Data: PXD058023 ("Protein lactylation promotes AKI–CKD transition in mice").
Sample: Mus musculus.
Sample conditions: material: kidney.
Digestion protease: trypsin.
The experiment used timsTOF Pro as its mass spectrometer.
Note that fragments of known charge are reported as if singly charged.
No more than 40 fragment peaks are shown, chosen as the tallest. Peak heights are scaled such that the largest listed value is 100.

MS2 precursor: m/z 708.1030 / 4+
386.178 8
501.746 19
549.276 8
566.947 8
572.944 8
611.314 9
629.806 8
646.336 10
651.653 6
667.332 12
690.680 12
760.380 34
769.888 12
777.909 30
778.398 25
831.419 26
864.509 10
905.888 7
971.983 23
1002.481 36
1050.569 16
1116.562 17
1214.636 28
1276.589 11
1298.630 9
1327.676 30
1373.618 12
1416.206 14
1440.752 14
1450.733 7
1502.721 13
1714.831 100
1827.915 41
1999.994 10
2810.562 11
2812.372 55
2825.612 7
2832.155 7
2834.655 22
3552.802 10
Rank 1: THFFLNAGNLC(+57.02)NLNYGEGPK(+86.04)AHIR [weak]
Peaks accounted for:
b3: 386.178
b9++: 501.746
b10-H2O++: 549.276
b5: 646.336
y18+++: 690.680
b6: 760.380
y13++: 777.909
b7: 831.419
y7: 864.509
b9: 1002.481
y9: 1050.569
y11: 1327.676
y12: 1440.752
b13: 1502.721
y14: 1714.831
y15: 1827.915